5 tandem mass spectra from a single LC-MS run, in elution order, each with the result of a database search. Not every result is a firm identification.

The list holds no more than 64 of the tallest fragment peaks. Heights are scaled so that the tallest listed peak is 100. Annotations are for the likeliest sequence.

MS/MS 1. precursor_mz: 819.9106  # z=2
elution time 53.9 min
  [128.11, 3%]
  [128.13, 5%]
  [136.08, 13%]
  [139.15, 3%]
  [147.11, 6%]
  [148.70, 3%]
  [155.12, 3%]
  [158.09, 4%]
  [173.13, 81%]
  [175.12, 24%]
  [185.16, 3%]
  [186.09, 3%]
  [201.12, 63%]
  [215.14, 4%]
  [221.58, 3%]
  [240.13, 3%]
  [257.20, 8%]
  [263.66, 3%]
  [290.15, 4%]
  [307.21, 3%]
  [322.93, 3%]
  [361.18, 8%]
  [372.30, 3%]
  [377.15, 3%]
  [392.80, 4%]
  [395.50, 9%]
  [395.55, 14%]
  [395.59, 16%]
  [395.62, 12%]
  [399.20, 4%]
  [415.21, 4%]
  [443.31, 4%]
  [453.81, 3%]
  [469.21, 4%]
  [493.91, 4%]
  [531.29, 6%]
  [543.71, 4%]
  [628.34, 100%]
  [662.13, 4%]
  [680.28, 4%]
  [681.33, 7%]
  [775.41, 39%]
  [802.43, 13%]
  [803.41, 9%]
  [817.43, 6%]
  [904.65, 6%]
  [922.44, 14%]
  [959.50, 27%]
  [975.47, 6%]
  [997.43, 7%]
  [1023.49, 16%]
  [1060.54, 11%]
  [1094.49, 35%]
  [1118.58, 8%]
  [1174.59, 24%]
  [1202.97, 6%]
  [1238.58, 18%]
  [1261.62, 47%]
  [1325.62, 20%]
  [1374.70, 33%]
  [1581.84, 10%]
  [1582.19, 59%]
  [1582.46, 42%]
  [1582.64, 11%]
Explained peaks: 158.09 [y1-NH3], 173.13 [a2], 175.12 [y1], 201.12 [b2], 290.15 [y2], 361.18 [y3], 531.29 [y5], 628.34 [y6], 775.41 [y7], 922.44 [y8], 959.50 [y9-CH4SO], 1023.49 [y9], 1060.54 [y10-CH4SO], 1174.59 [y12-CH4SO], 1238.58 [y12], 1261.62 [y13-CH4SO], 1325.62 [y13], 1374.70 [y14-CH4SO]
Candidate peptides:
- TVLSGGTTM[+15.9949]FPGIADR | very strong, 99%

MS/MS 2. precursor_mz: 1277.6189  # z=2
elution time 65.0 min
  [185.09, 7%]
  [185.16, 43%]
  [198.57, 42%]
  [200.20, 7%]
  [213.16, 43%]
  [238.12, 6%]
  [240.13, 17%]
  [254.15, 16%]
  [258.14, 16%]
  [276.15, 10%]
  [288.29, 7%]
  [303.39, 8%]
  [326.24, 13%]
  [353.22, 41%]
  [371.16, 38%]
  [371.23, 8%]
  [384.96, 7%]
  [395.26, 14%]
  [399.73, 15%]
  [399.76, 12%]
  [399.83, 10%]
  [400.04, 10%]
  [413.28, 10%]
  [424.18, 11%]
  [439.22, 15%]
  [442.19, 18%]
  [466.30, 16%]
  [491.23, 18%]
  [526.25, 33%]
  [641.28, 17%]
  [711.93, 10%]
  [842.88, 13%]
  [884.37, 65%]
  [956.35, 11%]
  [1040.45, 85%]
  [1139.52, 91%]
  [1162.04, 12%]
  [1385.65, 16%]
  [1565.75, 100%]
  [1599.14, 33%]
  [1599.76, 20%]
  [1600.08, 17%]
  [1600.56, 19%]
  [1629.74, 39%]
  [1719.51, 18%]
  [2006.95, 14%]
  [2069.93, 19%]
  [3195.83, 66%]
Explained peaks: 185.09 [internal-PS], 185.16 [a2], 213.16 [b2], 258.14 [y2-H2O], 276.15 [y2], 326.24 [b3], 371.16 [internal-PSAD], 395.26 [b4-H2O], 413.28 [b4], 439.22 [y3], 442.19 [internal-PSADA], 466.30 [b5-H2O], 491.23 [internal-PM[+15.9949]FV], 526.25 [y4], 641.28 [y5], 884.37 [y7], 1040.45 [y9], 1139.52 [y10], 1385.65 [y12], 1565.75 [y14-CH4SO], 1629.74 [y14]
Candidate peptides:
- VIISAPSADAPM[+15.9949]FVVGVNEN[+0.9840]SYEK | moderate, 65%
- VIISAPSADAP[+15.9949]MFVVGVNEN[+0.9840]SYEK | very weak, 30%
Localization is not certain.

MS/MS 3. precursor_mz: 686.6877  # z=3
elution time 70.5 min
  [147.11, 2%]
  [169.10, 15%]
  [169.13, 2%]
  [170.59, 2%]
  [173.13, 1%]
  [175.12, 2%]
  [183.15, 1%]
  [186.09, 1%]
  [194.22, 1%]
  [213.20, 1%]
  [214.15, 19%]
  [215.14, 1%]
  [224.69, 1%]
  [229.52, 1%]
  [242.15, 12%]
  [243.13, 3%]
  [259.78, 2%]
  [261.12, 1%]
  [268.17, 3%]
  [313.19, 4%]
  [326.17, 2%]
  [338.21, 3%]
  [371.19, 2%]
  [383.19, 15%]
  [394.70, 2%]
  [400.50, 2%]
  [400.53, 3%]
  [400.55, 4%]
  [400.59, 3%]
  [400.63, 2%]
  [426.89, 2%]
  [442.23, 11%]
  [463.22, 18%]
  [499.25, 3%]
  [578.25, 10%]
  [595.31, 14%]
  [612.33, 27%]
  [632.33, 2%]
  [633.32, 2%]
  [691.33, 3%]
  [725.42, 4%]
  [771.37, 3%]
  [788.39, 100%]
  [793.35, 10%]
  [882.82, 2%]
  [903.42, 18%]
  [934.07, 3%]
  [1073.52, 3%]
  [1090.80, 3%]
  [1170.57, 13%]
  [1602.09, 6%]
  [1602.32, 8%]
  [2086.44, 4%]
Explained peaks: 169.10 [internal-PA], 175.12 [y1], 214.15 [a2], 215.14 [internal-EL-CO], 242.15 [b2], 243.13 [internal-EL], 261.12 [internal-YP], 268.17 [internal-PAV], 313.19 [b3], 326.17 [internal-DPL], 371.19 [internal-AELG], 383.19 [internal-PAVD], 394.70 [y7^2], 442.23 [b4], 463.22 [y4], 578.25 [y5], 612.33 [b6], 691.33 [y6], 725.42 [b7], 771.37 [y7-NH3], 788.39 [y7], 903.42 [y8], 1073.52 [y10], 1170.57 [y11]
Candidate peptides:
- [+57.0215]-AIAELGIYPAVDPLDSNSR | moderate, 75%

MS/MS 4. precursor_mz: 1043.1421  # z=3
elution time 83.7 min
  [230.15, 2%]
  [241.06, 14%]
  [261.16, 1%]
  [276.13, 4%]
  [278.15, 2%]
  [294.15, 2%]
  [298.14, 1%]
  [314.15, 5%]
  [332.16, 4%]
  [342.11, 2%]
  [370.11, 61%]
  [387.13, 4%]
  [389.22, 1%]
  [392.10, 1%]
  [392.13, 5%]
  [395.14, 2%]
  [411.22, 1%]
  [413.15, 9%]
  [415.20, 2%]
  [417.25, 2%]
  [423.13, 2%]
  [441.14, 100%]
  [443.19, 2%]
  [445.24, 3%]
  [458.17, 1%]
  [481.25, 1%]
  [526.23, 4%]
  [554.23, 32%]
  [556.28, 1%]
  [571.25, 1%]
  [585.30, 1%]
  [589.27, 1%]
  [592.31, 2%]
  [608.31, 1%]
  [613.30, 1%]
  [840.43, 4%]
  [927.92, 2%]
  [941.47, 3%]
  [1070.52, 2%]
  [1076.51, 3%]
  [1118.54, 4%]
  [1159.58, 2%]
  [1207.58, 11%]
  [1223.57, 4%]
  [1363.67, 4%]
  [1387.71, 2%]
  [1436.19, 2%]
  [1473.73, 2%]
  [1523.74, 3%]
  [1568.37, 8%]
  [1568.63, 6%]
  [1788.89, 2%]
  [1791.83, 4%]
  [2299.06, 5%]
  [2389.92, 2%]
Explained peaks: 241.06 [b2], 261.16 [internal-LF], 276.13 [internal-FQ], 278.15 [y2], 298.14 [internal-PEA], 314.15 [internal-PSF-H2O], 332.16 [internal-PSF], 342.11 [a3], 370.11 [b3], 389.22 [internal-LFQ], 411.22 [internal-PEAL], 413.15 [a4], 423.13 [b4-H2O], 441.14 [b4], 445.24 [internal-PSFL], 526.23 [a5], 554.23 [b5], 592.31 [y5], 840.43 [y7], 927.92 [y17^2], 941.47 [y8], 1070.52 [y9], 1207.58 [y10], 1363.67 [y12], 2299.06 [y21]
Candidate peptides:
- C[+39.9949]PEALFQPSFLGM[+15.9949]ESAGVHETTFNSIMK | weak, 40%

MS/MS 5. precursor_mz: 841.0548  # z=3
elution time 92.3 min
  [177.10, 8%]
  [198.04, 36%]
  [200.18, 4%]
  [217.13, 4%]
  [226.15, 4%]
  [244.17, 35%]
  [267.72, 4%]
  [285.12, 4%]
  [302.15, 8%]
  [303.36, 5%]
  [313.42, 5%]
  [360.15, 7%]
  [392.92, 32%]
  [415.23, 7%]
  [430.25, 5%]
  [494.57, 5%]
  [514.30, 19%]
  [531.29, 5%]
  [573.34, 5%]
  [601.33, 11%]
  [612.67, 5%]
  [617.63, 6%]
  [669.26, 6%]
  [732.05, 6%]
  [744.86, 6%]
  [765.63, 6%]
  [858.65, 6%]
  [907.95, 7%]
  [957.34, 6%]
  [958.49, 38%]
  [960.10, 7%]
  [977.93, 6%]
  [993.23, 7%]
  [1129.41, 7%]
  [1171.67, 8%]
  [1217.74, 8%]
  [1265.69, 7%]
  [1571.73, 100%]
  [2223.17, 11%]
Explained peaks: 177.10 [a1], 226.15 [y2-H2O], 244.17 [y2], 302.15 [b2], 360.15 [internal-DPF], 415.23 [b3], 430.25 [y3], 514.30 [b4], 531.29 [y4], 573.34 [a5], 601.33 [b5], 958.49 [b8]
Candidate peptides:
- [+57.0215]-FPIVSIEDPFDQDDWETWPK | very weak, 35%

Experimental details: The material is from Schistosoma mansoni. Reanalysis of shotgun proteomics data from dissected esophageal fragments of adult Schistosoma mansoni worms, aimed at characterising esophageal gland proteins (such as MEG proteins) as potential vaccine antigens. The original design compared esophageal fragments with the posterior male body as a reference proteome. Recorded for this sample: material: esophageal fragment of adult worm; time: adult, 45 days after mouse infection. The peptides come from proteins digested with trypsin. The experiment used Q Exactive HF as its mass spectrometer.